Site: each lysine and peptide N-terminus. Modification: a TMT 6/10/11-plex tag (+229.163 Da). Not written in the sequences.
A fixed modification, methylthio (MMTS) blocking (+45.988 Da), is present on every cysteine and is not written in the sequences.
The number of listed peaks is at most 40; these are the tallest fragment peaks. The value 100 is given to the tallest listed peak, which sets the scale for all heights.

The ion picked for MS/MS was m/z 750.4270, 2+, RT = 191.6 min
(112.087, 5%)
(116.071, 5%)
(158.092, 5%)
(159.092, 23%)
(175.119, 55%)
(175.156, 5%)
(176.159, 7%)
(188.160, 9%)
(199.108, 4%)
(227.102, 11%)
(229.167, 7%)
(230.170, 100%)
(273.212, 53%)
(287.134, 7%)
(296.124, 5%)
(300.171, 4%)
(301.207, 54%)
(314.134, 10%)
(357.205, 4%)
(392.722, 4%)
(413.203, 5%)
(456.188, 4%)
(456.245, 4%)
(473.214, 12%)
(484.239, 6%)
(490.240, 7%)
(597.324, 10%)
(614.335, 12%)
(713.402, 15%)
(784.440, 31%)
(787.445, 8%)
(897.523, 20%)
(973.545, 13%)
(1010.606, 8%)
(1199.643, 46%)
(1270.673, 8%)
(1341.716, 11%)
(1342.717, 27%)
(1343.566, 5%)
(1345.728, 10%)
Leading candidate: APESVALIWER, probability 0.99
Chemical formula: C66[13C]4H111N16[15N]O19
Precursor error: +3.2 ppm
Share of listed intensity explained: 83%
Cleavages seen: 8 of 10
Protein: Propionate--CoA ligase (ACSS1, G1T4S6)
Residues: 123-133
Protein's organism: Oryctolagus cuniculus
Measured neutral mass: 1498.839 Da
Matched peaks: {"y1": 175.119, "y3": 490.240, "y6": 787.445, "y8": 973.545, "y10": 1199.643, "b1": 301.207, "b4": 614.335, "b5": 713.402, "b6": 784.440, "b7": 897.523, "b8": 1010.606, "y1-NH3": 158.092, "y2-NH3": 287.134, "y3-NH3": 473.214, "a1": 273.212, "int(PE-CO)": 199.108, "int(PE)": 227.102, "int(PES-H2O)": 296.124, "int(IW)": 300.171, "int(PES)": 314.134, "int(PESV)": 413.203, "int(PESVA)": 484.239, "int(PESVAL)": 597.324, "imm. R-NH3": 112.087, "imm. W": 159.092, "intact tag": 230.170}

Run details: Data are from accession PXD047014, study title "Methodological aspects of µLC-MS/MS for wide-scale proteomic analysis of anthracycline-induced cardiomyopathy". Sample origin: Oryctolagus cuniculus. Sample details: strain: New Zealand White; material: left ventricular myocardium; tmt channels: daunorubicin-treated and saline control, 3 animals each. The digest was prepared with trypsin. Measured on Q Exactive (HCD).